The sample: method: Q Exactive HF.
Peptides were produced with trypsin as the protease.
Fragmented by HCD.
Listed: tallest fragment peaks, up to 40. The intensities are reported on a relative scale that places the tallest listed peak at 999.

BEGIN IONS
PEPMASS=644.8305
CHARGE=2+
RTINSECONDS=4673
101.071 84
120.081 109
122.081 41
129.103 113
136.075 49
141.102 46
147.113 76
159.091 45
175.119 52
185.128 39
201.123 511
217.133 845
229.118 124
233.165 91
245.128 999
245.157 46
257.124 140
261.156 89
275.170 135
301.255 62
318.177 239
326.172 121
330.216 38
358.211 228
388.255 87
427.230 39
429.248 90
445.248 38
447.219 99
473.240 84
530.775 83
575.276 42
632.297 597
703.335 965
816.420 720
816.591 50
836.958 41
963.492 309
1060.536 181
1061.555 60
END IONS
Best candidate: DLPFIAGQEGGGK - 0.99
Modified residues: none
Mass error: +0.4 ppm
Intensity explained: 88%
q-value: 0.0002
Source protein: Enoyl reductase (ER) domain-containing protein (PANT1444_LOCUS11994, A0A7S0EQV0)
Protein positions: 17-29
Observed mass: 1287.646 Da
Residues whose order the peaks leave open: D1-L2
Marked peaks:
m/z 101.07: immonium Q
m/z 120.08: immonium F
m/z 129.10: y1-H2O
m/z 147.11: y1
m/z 185.13: internal-IA
m/z 201.12: a2
m/z 217.13: internal-PF-CO
m/z 229.12: b2
m/z 245.13: internal-PF
m/z 257.12: internal-AGQ
m/z 261.16: y3
m/z 318.18: y4
m/z 326.17: b3
m/z 358.21: internal-LPF
m/z 429.25: internal-PFIA
m/z 447.22: y5
m/z 473.24: b4
m/z 530.78: y11++
m/z 575.28: y6
m/z 632.30: y7
m/z 703.34: y8
m/z 816.42: y9
m/z 963.49: y10
m/z 1060.54: y11